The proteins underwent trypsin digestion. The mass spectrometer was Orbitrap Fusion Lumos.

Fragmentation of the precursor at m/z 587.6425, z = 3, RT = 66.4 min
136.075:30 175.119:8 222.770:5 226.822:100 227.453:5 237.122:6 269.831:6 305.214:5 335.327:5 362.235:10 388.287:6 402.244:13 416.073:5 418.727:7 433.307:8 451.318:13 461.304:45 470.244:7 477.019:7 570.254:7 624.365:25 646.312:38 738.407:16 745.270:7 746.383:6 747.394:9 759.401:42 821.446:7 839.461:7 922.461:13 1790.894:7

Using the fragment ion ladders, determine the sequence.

The neutral mass of the precursor (m/z 587.6425, 3+) is 1759.906 Da.

With water plus a proton (19.018) as the starting point, the y ladder from the C-terminus reads:
y1 175.119: +156.101 = R
y3 402.244: +227.125 = a gap that could be A + R, or L/I + N, or Q + V
y5 646.312: +244.068 = a gap that could be D + E
y6 759.401: +113.089 = L/I
y7 922.461: +163.060 = Y
Difference between MH+ and the last y ion: 838.45 = a gap (residues unknown)

b-ion ladder, read starting at the N-terminus, from a single proton (1.007):
b1 362.235: +361.228 = G with the terminal +304.21
b2 461.304: +99.069 = V
b3 624.365: +163.061 = Y
b4 738.407: +114.042 = N
b5 839.461: +101.054 = T

Combined: (tmtpro)-GVYNTYL<244.068><227.125>R. These steps give only the mass of each gap. L stands for leucine or isoleucine, which have the same mass.

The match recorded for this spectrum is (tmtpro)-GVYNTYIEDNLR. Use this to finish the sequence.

244.068 = ED (calculated 244.070)
227.125 = NL (calculated 227.127)
Whole peptide: calculated 1759.907 Da, measured 1759.906.

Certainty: 99%
Fragment assignments: 175.119 [y1 +R] | 402.244 [y3 +NL] | 646.312 [y5 +ED] | 759.401 [y6 +I] | 922.461 [y7 +Y] | 362.235 [b1 +(tmtpro)-G] | 461.304 [b2 +V] | 624.365 [b3 +Y] | 738.407 [b4 +N] | 839.461 [b5 +T] | 821.446 [b5-H2O] | 433.307 [a2] | 136.075 [immonium Y] | 305.214 [cleaved tag]